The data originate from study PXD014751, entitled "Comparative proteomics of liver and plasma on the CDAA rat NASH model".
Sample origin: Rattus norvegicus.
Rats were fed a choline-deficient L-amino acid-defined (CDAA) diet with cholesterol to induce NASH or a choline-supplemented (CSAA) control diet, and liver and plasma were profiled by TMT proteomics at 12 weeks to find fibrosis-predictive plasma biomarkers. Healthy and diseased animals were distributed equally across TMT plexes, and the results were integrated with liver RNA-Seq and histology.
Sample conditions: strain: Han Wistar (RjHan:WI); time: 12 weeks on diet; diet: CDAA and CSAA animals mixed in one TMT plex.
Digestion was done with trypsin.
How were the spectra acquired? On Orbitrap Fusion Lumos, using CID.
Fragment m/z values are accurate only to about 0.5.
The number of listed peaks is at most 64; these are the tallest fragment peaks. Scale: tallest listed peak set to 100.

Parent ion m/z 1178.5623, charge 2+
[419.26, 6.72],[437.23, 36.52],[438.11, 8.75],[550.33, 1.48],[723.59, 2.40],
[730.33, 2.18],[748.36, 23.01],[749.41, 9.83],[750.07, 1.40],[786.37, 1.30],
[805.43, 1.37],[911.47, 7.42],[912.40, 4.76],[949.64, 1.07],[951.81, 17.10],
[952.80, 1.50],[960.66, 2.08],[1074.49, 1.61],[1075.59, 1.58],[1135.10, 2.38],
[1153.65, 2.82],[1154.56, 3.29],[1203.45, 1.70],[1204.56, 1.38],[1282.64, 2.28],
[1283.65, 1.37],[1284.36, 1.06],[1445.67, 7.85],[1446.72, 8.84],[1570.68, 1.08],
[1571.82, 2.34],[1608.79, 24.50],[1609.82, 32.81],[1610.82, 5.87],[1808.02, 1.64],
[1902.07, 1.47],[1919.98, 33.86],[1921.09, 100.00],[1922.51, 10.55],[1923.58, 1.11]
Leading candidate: (tmt)-DLGDGVYGFEYYPTIPGTY
Certainty: 90%
Theoretical neutral mass: 2355.1150 Da; Explained intensity: 48%; Bond coverage: 6 of 18; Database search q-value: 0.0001; Protein: Filamin A (Flna, A0A8I5ZV49)
Fragment ions: 419.26 -> y4-18 | 437.23 -> y4 | 438.11 -> y4 M+1 | 550.33 -> y5 | 730.33 -> y7-18 | 748.36 -> y7 | 749.41 -> y7 M+1 | 911.47 -> y8 | 912.40 -> y8 M+1 | 1153.65 -> b9 | 1282.64 -> b10 | 1283.65 -> b10 M+1 | 1445.67 -> b11 | 1446.72 -> b11 M+1 | 1608.79 -> b12 | 1919.98 -> b15